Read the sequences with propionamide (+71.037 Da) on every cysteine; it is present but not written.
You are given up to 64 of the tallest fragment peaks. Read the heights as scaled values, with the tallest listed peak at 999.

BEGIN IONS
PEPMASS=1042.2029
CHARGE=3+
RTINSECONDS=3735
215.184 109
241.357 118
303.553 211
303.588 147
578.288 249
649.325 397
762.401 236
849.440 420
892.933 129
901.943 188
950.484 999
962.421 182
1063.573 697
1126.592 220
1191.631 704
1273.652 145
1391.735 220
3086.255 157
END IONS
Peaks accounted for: y9 at 950.484; y11 at 1191.631; y10 at 1063.573; y8 at 849.440; y6 at 649.325; y5 at 578.288; y7 at 762.401; b10 at 1126.592; y13 at 1391.735; b17-H2O²⁺ at 901.943; b11 at 1273.652
Candidate: LDKFAAEHTIFASNTSSLQITSLANSTTR 90%
Mods: none | Molecular formula: C135H218N38O47 | Calculated monoisotopic mass: 3123.5837 Da | Error: +1.0 ppm | Explained intensity: 81% | Cleavages seen: 10 of 28 | Measured neutral mass: 3123.587 Da

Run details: Taxon: Bos taurus. Sample conditions: strain: German Holstein; material: kidney cortex and medulla; medium: total mixed ration, 15% crude protein. The proteins were cleaved with trypsin. Source instrument: Q Exactive HF.